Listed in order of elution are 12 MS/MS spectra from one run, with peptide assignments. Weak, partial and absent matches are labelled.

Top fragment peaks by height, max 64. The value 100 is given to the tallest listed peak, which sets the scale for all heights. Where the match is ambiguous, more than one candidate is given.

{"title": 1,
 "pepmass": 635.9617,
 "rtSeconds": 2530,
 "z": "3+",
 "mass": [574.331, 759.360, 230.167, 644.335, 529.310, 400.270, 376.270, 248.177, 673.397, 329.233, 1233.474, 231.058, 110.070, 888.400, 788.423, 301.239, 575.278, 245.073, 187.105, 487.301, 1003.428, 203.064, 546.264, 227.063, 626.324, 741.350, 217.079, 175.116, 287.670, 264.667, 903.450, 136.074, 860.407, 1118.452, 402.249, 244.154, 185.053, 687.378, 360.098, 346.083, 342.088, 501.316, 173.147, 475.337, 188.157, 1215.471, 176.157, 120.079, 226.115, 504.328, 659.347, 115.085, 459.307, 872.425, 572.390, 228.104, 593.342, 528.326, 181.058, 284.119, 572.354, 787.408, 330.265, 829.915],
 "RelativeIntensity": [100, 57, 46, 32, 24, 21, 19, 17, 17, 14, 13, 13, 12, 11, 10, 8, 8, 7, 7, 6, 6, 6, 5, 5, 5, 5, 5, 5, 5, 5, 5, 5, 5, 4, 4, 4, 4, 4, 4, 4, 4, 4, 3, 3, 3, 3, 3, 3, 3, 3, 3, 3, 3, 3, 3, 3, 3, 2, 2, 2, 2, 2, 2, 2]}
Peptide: [+229.1629]-VAEDDEDDDVDT[-18.0106]K[+229.1629], uncertain, 55%; alternatively [+229.1629]-VAEDDEDDDVD[-18.0106]TK[+229.1629], outside chance, 30%
Positional isomers that this scan does not fully resolve.
Explained peaks for the first candidate: y1 at 376.270, y2 at 459.307, y3 at 574.331, y3²⁺ at 287.670, y4 at 673.397, y5 at 788.423, y6 at 903.450, b1 at 329.233, b2 at 400.270, b3 at 529.310, b4 at 644.335, b5 at 759.360, b6 at 888.400, b7 at 1003.428, b8 at 1118.452, b9 at 1233.474, b4-H2O at 626.324, b5-H2O at 741.350, b9-H2O at 1215.471, a1 at 301.239, a3 at 501.316, a6 at 860.407, internal-DD-CO at 203.064, internal-ED-CO at 217.079, internal-ED-H2O at 227.063, internal-DD at 231.058, internal-ED at 245.073, internal-EDD-H2O at 342.088, internal-DDD at 346.083, internal-EDD at 360.098, tag ion at 230.167

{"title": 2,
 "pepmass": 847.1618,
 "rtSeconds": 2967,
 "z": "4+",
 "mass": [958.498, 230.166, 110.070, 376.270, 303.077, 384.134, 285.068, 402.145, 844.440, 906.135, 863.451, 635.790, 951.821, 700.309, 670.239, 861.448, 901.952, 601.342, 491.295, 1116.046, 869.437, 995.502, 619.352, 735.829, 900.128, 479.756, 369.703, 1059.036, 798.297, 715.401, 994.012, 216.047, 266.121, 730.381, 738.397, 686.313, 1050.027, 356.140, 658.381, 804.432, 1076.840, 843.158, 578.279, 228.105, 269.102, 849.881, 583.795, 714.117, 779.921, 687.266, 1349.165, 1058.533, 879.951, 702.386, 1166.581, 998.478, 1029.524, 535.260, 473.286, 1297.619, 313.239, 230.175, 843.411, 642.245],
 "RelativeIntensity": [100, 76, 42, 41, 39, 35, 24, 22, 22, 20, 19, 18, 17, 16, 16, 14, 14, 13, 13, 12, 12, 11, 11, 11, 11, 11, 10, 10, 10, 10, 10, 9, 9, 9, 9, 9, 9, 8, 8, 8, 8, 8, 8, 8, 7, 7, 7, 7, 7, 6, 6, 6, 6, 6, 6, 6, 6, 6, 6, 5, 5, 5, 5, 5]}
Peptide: [+229.1629]-DSVMHQK[+100.0160]DEALDEENK[+229.1629]PGGQQDK[+229.1629], probable, 90%
Explained peaks: y1 at 376.270, y2 at 491.295, y3 at 619.352, y5 at 804.432, y6 at 861.448, y7 at 958.498, y7²⁺ at 479.756, y8²⁺ at 658.381, y9²⁺ at 715.401, y10²⁺ at 779.921, y11²⁺ at 844.440, y12²⁺ at 901.952, y14²⁺ at 994.012, y15²⁺ at 1058.533, y16²⁺ at 1116.046, b7²⁺ at 578.279, b8²⁺ at 635.790, b9²⁺ at 700.309, b10²⁺ at 735.829, b12²⁺ at 849.881, y2-H2O at 473.286, y3-H2O at 601.342, y4-NH3 at 730.381, y15-NH3²⁺ at 1050.027, internal-HQ at 266.121, internal-MH at 269.102, immonium H at 110.070, tag ion at 230.166, y15²⁺+i at 1059.036

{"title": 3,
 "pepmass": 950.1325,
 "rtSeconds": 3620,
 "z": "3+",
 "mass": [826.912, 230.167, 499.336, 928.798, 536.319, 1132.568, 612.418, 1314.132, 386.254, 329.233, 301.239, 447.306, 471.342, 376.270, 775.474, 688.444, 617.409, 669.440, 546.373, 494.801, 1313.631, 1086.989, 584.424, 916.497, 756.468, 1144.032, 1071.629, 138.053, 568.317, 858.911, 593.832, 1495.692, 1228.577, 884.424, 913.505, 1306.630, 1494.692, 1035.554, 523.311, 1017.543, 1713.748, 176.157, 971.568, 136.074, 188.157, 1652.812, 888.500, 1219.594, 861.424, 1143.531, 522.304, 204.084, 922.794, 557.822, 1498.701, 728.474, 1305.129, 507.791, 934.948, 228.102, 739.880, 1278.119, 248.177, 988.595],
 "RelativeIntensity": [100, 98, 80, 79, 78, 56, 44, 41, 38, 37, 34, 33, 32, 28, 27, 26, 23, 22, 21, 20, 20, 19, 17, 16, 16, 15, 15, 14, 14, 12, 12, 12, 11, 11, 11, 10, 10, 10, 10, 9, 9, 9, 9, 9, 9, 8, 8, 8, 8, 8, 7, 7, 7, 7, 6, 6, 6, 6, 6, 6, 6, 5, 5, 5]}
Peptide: [+229.1629]-VGLIGSC[+57.0215]TN[+0.9840]SSYEDM[+15.9949]GRSAAVAK[+229.1629], probable, 90%
Explained peaks: y1 at 376.270, y2 at 447.306, y3 at 546.373, y4 at 617.409, y5 at 688.444, y6 at 775.474, y8 at 988.595, y8²⁺ at 494.801, y9²⁺ at 568.317, y14²⁺ at 858.911, b1 at 329.233, b2 at 386.254, b3 at 499.336, b4 at 612.418, b5 at 669.440, b6 at 756.468, b7 at 916.497, b8 at 1017.543, b9 at 1132.568, b10 at 1219.594, b11 at 1306.630, b14 at 1713.748, y8-NH3 at 971.568, y9-CH4SO at 1071.629, y9-CH4SO²⁺ at 536.319, y14-CH4SO at 1652.812, y14-CH4SO²⁺ at 826.912, a1 at 301.239, a3 at 471.342, a4 at 584.424, a6 at 728.474, a7 at 888.500, precursor-CH4SO³⁺ at 928.798, immonium Y at 136.074, tag ion at 230.167

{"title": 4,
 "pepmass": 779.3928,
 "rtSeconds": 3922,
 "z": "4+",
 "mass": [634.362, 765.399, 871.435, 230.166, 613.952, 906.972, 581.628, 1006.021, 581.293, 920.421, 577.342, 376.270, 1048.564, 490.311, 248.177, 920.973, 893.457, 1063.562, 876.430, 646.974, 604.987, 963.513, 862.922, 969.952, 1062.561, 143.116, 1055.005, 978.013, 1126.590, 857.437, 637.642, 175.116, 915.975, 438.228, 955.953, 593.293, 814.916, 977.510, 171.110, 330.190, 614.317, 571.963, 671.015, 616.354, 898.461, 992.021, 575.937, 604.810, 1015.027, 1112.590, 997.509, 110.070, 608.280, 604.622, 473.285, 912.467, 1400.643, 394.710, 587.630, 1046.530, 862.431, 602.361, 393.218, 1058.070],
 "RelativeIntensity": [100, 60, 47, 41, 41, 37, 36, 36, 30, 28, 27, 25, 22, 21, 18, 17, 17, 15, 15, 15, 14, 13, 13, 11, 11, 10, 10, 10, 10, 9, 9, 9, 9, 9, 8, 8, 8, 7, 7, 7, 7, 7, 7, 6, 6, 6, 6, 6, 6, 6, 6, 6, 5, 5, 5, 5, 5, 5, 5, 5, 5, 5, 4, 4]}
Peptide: [+229.1629]-RGFS[+79.9663]EEQLRQGQNVIGLQMGSNK[+229.1629], probable, 90%
Explained peaks: y1 at 376.270, y2 at 490.311, y3 at 577.342, y4 at 634.362, y5 at 765.399, y6 at 893.457, y8 at 1063.562, b12³⁺ at 575.937, b13²⁺ at 920.421, b13³⁺ at 613.952, b14²⁺ at 969.952, b14³⁺ at 646.974, b16²⁺ at 1055.005, y2-NH3 at 473.285, y4-H2O at 616.354, y6-NH3 at 876.430, y6-H2O²⁺ at 438.228, y8-NH3 at 1046.530, b4-H3PO4²⁺ at 330.190, b5-H3PO4²⁺ at 394.710, b13-H3PO4²⁺ at 871.435, b14-H3PO4²⁺ at 920.973, b15-H3PO4²⁺ at 977.510, b16-H3PO4²⁺ at 1006.021, b17-H3PO4²⁺ at 1062.561, b18-H3PO4²⁺ at 1126.590, internal-IG-CO at 143.116, internal-IG at 171.110, tag ion at 230.166, b15-H3PO4²⁺+i at 978.013

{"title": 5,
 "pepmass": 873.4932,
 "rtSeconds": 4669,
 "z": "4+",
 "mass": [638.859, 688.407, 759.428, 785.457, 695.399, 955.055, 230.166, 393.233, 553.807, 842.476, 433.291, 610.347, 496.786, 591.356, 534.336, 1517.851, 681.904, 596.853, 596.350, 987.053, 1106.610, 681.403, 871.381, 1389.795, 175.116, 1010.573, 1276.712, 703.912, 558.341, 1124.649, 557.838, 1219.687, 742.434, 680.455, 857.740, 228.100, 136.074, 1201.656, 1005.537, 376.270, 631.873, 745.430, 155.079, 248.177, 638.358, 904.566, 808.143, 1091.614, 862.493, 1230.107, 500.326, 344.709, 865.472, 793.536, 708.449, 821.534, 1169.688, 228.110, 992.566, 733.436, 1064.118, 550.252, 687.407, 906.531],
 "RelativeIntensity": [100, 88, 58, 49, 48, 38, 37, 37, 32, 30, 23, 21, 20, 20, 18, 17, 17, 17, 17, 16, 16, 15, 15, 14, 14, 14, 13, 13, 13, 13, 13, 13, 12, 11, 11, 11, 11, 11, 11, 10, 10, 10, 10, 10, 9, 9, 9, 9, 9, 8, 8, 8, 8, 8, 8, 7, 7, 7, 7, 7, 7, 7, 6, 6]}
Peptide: [+229.1629]-EK[+229.1629]FENLGIQPPK[+229.1629]GVLM[+15.9949]YGPPGTGK[+229.1629] isolated at M+1, secure, 98%
Explained peaks: y1 at 376.270, y2 at 433.291, y3 at 534.336, y4 at 591.356, y5 at 688.407, y5²⁺ at 344.709, y6 at 785.457, y6²⁺ at 393.233, y7 at 842.476, y8 at 1005.537, y15²⁺ at 987.053, b4 at 992.566, b4²⁺ at 496.786, b5 at 1106.610, b5²⁺ at 553.807, b6 at 1219.687, b6²⁺ at 610.347, b7 at 1276.712, b7²⁺ at 638.859, b8 at 1389.795, b8²⁺ at 695.399, b9 at 1517.851, b9²⁺ at 759.428, b14³⁺ at 742.434, b15²⁺ at 1169.688, y10-CH4SO at 1201.656, y15-CH4SO²⁺ at 955.055, internal-GP at 155.079, internal-PPK[+229.1629]GV at 708.449, internal-PPK[+229.1629]GVL at 821.534, immonium Y at 136.074, tag ion at 230.166

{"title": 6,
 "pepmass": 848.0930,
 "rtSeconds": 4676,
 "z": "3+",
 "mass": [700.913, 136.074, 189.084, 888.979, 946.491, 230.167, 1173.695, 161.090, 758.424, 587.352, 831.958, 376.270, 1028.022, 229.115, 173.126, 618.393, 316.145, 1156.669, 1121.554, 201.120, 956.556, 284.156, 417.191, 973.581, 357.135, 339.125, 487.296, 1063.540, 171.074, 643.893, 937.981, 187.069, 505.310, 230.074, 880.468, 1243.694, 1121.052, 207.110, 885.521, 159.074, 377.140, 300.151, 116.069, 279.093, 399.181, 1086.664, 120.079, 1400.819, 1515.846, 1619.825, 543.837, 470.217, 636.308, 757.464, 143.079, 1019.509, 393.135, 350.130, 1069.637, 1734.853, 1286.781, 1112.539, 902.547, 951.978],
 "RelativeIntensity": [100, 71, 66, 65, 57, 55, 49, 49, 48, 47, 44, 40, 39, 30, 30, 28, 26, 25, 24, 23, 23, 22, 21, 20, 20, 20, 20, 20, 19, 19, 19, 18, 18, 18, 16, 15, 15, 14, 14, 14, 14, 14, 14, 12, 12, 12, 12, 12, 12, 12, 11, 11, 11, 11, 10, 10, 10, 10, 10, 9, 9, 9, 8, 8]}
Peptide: TSIDAYDNFDNISLAQRLEK[+229.1629], secure, 99%
Explained peaks: y1 at 376.270, y2 at 505.310, y3 at 618.393, y5 at 902.547, y6 at 973.581, y6²⁺ at 487.296, y7 at 1086.664, y7²⁺ at 543.837, y8 at 1173.695, y8²⁺ at 587.352, y9 at 1286.781, y9²⁺ at 643.893, y10 at 1400.819, y10²⁺ at 700.913, y11 at 1515.846, y11²⁺ at 758.424, y12²⁺ at 831.958, y13²⁺ at 888.979, y14²⁺ at 946.491, y15²⁺ at 1028.022, y16²⁺ at 1063.540, y17²⁺ at 1121.052, b2 at 189.084, b4 at 417.191, y4-NH3 at 757.464, y5-NH3 at 885.521, y6-NH3 at 956.556, y7-NH3 at 1069.637, y8-NH3 at 1156.669, y13-NH3²⁺ at 880.468, y14-NH3²⁺ at 937.981, y15-NH3²⁺ at 1019.509, y17-NH3²⁺ at 1112.539, b2-H2O at 171.074, b3-H2O at 284.156, b4-H2O at 399.181, b5-H2O at 470.217, a2 at 161.090, internal-DA-CO at 159.074, internal-SI-CO at 173.126, internal-DA at 187.069, internal-SI at 201.120, internal-ID at 229.115, internal-DN at 230.074, internal-YD at 279.093, internal-IDA at 300.151, internal-SID at 316.145, internal-DAY at 350.130, internal-DNF at 377.140, internal-YDN at 393.135, immonium F at 120.079, immonium Y at 136.074, tag ion at 230.167, y17²⁺+i at 1121.554

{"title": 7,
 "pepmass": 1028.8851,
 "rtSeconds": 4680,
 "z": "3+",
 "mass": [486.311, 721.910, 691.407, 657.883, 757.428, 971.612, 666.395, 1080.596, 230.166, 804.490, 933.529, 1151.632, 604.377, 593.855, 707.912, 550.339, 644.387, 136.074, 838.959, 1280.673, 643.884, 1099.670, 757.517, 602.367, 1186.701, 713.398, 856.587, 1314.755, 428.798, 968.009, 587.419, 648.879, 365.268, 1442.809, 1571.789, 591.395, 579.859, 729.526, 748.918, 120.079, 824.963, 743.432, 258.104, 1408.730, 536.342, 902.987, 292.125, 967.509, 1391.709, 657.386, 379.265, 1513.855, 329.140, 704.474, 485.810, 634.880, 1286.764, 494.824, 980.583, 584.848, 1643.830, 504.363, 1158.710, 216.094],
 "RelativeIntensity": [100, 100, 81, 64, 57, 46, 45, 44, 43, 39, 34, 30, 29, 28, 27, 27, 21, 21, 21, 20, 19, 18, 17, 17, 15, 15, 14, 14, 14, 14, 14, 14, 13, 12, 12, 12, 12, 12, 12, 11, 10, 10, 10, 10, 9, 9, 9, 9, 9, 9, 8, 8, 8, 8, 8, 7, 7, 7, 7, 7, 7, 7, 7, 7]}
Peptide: [+229.1629]-K[+229.1629]GIVDQSQQAYQEAFEISK[+100.0160]K[+229.1629], probable, 90%
Explained peaks: y2 at 604.377, y3 at 691.407, y4 at 804.490, y5 at 933.529, y6 at 1080.596, y7 at 1151.632, y8 at 1280.673, y9 at 1408.730, y10 at 1571.789, b1 at 587.419, b3 at 757.517, b3²⁺ at 379.265, b4 at 856.587, b4²⁺ at 428.798, b5 at 971.612, b5²⁺ at 486.311, b6 at 1099.670, b6²⁺ at 550.339, b7 at 1186.701, b7²⁺ at 593.855, b8 at 1314.755, b8²⁺ at 657.883, b9 at 1442.809, b9²⁺ at 721.910, b10 at 1513.855, b10²⁺ at 757.428, b11²⁺ at 838.959, b12²⁺ at 902.987, b13²⁺ at 967.509, y9-NH3 at 1391.709, b7-H2O²⁺ at 584.848, b8-H2O²⁺ at 648.879, b9-NH3²⁺ at 713.398, b10-NH3²⁺ at 748.918, a3 at 729.526, a7 at 1158.710, a8 at 1286.764, internal-QS at 216.094, internal-QE at 258.104, internal-YQ at 292.125, internal-QEA at 329.140, immonium F at 120.079, immonium Y at 136.074, tag ion at 230.166, b13²⁺+i at 968.009

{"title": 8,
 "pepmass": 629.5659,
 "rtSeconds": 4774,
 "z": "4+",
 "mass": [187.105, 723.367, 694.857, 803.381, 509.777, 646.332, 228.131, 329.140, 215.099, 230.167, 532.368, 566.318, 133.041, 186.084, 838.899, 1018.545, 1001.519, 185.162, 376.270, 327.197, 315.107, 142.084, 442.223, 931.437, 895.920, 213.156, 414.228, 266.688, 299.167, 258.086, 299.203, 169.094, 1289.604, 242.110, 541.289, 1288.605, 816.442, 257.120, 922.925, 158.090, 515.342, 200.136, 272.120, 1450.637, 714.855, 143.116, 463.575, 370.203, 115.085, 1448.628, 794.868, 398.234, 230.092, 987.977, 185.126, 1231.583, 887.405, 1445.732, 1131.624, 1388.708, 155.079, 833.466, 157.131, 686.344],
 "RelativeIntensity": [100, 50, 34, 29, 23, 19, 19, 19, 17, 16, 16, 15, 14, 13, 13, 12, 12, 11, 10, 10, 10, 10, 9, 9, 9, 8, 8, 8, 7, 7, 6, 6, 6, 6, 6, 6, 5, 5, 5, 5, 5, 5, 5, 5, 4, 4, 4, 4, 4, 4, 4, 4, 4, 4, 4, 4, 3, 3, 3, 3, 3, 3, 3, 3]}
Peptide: DVGGIVLANAC[+57.0215]GPC[+57.0215]IGQWDRK[+229.1629], secure, 99%
Explained peaks: y1 at 376.270, y2 at 532.368, y2²⁺ at 266.688, y4 at 833.466, y6 at 1018.545, y6²⁺ at 509.777, y7 at 1131.624, y7²⁺ at 566.318, y8²⁺ at 646.332, y9 at 1388.708, y9²⁺ at 694.857, y9³⁺ at 463.575, y10 at 1445.732, y10²⁺ at 723.367, y11²⁺ at 803.381, y12²⁺ at 838.899, y13²⁺ at 895.920, y14²⁺ at 931.437, y15²⁺ at 987.977, b2 at 215.099, b3 at 272.120, b4 at 329.140, b5 at 442.223, b6 at 541.289, y2-NH3 at 515.342, y4-NH3 at 816.442, y6-NH3 at 1001.519, y9-NH3²⁺ at 686.344, y10-NH3²⁺ at 714.855, y11-NH3²⁺ at 794.868, y13-NH3²⁺ at 887.405, y14-NH3²⁺ at 922.925, a2 at 187.105, a5 at 414.228, internal-GP at 155.079, internal-LA-CO at 157.131, internal-AN-CO at 158.090, internal-LA at 185.126, internal-IV-CO at 185.162, internal-AN at 186.084, internal-IV at 213.156, internal-GGI at 228.131, internal-PC[+57.0215]-CO at 230.092, internal-ANA at 257.120, internal-PC[+57.0215] at 258.086, internal-LAN at 299.167, internal-C[+57.0215]GP at 315.107, internal-VGGI at 327.197, internal-LANA at 370.203, internal-VLAN at 398.234, immonium C(cam) at 133.041, tag ion at 230.167

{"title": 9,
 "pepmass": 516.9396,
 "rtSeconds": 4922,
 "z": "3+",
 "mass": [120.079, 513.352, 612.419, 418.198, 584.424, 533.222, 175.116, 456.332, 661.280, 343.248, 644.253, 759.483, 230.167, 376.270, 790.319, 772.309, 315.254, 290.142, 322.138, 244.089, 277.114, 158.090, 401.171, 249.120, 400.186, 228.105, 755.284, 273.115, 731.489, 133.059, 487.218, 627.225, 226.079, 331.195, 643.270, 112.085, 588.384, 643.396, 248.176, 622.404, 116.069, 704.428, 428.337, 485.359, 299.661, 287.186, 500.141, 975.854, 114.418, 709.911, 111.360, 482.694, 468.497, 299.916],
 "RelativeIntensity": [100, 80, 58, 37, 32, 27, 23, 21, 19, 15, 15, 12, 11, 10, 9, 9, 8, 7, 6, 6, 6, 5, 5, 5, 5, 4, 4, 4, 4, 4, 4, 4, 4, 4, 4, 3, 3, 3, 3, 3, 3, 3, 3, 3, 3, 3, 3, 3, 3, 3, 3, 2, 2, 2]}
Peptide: [+229.1629]-LLGVFEQN[+0.9840]QDR, secure, 99%
Explained peaks: y1 at 175.116, y2 at 290.142, y3 at 418.198, y4 at 533.222, y5 at 661.280, y6 at 790.319, b1 at 343.248, b2 at 456.332, b3 at 513.352, b4 at 612.419, b5 at 759.483, y1-NH3 at 158.090, y2-NH3 at 273.115, y3-H2O at 400.186, y3-NH3 at 401.171, y5-H2O at 643.270, y5-NH3 at 644.253, y5-H2O²⁺ at 322.138, y6-H2O at 772.309, a1 at 315.254, a2 at 428.337, a3 at 485.359, a4 at 584.424, a5 at 731.489, internal-QN[+0.9840] at 244.089, internal-FE-CO at 249.120, internal-FE at 277.114, immonium R-NH3 at 112.085, immonium F at 120.079, tag ion at 230.167

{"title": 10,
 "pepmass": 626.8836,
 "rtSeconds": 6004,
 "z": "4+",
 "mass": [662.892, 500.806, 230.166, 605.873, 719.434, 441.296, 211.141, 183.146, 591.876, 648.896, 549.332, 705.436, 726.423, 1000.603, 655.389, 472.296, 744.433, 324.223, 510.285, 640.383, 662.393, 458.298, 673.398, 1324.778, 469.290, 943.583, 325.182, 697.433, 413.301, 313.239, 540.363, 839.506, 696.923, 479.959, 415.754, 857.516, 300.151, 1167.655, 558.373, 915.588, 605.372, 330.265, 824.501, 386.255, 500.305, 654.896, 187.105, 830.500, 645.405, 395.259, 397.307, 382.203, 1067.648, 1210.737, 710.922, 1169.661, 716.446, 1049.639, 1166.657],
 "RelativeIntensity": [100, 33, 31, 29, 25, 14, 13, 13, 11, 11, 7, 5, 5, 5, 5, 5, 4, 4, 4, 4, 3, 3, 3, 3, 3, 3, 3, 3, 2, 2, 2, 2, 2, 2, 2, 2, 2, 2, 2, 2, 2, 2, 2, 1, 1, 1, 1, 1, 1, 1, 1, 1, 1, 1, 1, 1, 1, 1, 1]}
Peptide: [+229.1629]-K[+229.1629]EGGLGPLNIPLLADVT[-18.0106]K[+229.1629], probable, 85%; alternatively something unlisted, outside chance, 15%
Explained peaks: y3 at 558.373, y4 at 673.398, y5 at 744.433, y6 at 857.516, y8 at 1067.648, b4 at 830.500, b4²⁺ at 415.754, b5 at 943.583, b5²⁺ at 472.296, b6 at 1000.603, b6²⁺ at 500.806, b7²⁺ at 549.332, b8 at 1210.737, b8²⁺ at 605.873, b9 at 1324.778, b9²⁺ at 662.892, b10²⁺ at 719.434, b12²⁺ at 824.501, y2-H2O at 441.296, y3-H2O at 540.363, y4-H2O at 655.389, y5-H2O at 726.423, y6-H2O at 839.506, y8-H2O at 1049.639, b10-NH3²⁺ at 710.922, a5 at 915.588, internal-PL-CO at 183.146, internal-PL at 211.141, internal-LAD at 300.151, internal-IPL at 324.223, internal-PLN at 325.182, internal-GPLN at 382.203, internal-PLLA at 395.259, internal-PLLAD at 510.285, tag ion at 230.166

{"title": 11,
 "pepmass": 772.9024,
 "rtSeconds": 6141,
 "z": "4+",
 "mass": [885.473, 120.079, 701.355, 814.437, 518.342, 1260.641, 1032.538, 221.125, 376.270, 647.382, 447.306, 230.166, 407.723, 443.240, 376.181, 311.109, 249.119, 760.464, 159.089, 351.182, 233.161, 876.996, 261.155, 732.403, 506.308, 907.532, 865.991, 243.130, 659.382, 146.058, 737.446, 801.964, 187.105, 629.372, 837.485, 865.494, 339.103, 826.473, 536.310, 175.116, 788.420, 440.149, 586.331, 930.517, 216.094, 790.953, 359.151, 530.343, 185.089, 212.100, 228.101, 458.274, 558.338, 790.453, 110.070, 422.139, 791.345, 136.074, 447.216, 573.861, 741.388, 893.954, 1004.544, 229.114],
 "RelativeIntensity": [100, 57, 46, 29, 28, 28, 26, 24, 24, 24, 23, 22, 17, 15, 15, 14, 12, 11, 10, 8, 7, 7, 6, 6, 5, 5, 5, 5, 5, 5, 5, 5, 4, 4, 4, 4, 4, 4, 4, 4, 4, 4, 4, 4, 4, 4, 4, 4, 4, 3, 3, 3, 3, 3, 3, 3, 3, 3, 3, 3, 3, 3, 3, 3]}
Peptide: TFTTQETITNAETAK[+229.1629]EWFLEAAK[+229.1629], probable, 90%
Explained peaks: y1 at 376.270, y2 at 447.306, y3 at 518.342, y4 at 647.382, y5 at 760.464, y6 at 907.532, y9²⁺ at 790.453, b2 at 249.119, y4-H2O at 629.372, b7-H2O at 791.345, a2 at 221.125, internal-TQE at 359.151, internal-TAK[+229.1629] at 530.343, internal-AK[+229.1629]E at 558.338, internal-ETAK[+229.1629] at 659.382, immonium F at 120.079, immonium W at 159.089, tag ion at 230.166, y9²⁺+i at 790.953

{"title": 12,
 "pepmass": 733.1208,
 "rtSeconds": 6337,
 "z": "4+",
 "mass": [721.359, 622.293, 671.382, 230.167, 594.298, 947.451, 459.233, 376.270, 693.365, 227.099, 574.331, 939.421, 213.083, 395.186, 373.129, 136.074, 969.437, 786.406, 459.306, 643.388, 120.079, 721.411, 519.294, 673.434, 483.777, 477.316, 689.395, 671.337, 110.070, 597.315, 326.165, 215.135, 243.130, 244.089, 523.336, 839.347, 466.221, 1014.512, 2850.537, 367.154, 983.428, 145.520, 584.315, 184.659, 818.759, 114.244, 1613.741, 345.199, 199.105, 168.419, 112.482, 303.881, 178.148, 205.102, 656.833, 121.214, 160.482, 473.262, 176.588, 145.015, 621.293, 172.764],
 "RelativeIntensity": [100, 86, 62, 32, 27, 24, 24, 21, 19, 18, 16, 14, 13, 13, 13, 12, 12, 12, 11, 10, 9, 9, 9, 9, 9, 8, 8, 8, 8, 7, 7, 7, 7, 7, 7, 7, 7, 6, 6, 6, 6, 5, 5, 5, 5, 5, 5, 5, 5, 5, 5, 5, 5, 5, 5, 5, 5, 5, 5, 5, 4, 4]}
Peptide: no reliable match

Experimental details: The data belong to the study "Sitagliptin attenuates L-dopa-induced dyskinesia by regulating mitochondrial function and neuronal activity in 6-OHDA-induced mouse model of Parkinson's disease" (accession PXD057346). The material is from Mus musculus. Recorded for this sample: run type: fraction series; material: striatum; mixed conditions: vehicle + L-dopa and sitagliptin + L-dopa; fraction: fraction 01. Digestion: trypsin. The mass spectrometer used was Orbitrap Exploris 240, with HCD as the fragmentation method.